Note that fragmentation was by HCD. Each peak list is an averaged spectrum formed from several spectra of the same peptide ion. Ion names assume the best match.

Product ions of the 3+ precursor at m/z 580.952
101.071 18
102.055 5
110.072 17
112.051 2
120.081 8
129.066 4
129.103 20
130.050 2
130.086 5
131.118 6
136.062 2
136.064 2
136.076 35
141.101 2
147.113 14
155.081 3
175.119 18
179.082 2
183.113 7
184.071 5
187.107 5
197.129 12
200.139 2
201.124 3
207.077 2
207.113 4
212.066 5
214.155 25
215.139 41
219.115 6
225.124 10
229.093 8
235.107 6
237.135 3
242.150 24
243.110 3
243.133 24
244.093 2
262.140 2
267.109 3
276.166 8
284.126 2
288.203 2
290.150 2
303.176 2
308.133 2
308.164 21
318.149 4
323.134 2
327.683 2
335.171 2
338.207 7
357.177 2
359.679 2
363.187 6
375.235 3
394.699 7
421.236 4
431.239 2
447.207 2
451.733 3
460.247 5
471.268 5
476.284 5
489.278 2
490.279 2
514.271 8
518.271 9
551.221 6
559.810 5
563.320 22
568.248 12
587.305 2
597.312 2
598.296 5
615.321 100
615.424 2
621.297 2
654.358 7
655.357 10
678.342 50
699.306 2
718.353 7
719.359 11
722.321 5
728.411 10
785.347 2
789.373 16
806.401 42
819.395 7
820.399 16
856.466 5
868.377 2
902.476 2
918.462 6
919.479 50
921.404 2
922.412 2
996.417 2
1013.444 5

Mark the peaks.
175.12 is y1, 303.18 is y2, 431.24 is y3, 518.27 is y4, 615.32 is y5, 308.16 is y5^2, 728.41 is y6, 856.47 is y7, 587.31 is y10^2, 229.09 is b2, 568.25 is b5, 722.32 is b7, 1013.44 is b9, 597.31 is y5-18, 598.30 is y5-17, 212.07 is b2-17, 308.13 is b3-18, 551.22 is b5-17, 996.42 is b9-17, 318.15 is PGY internal, 101.07 is immonium Q, 136.08 is immonium Y

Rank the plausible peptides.
NNPNQPGYQIPSQQR (0.99)

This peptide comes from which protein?
Uncharacterized protein YhhA (yhhA, P0ADX7), residues 24 to 38.

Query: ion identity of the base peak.
What appears at m/z 615.321 is y5, namely the last 5 residues (PSQQR), charge 1+.

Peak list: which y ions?
y1, y2, y3, y4, y5, y6, y7 and y10.

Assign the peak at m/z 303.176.
The peak at m/z 303.176 is the ion y2, which here means the last 2 residues (QR), charge 1+.